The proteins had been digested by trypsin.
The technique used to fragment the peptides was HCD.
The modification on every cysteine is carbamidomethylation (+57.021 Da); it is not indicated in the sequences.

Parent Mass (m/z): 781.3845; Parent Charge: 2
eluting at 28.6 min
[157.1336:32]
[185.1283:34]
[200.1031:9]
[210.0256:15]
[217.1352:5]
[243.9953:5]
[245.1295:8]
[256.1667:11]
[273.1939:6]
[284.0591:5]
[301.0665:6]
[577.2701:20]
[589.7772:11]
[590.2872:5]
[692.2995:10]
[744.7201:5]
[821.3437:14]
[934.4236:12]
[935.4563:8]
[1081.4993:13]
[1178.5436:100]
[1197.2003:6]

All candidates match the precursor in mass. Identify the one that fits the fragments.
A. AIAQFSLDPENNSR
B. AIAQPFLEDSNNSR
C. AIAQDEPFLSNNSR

Option B, AIAQPFLEDSNNSR. Count of matched b and y ions: 4 for A, 9 for B and 5 for C.

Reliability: high
Ion assignments:
| m/z | ion |
|---|---|
| 157.1336 | a2 |
| 185.1283 | b2 |
| 200.1031 | internal AQ |
| 217.1352 | internal PF-CO |
| 245.1295 | internal PF |
| 256.1667 | b3 |
| 577.2701 | y5 |
| 589.7772 | y10^2+ |
| 692.2995 | y6 |
| 821.3437 | y7 |
| 934.4236 | y8 |
| 1081.4993 | y9 |
| 1178.5436 | y10 |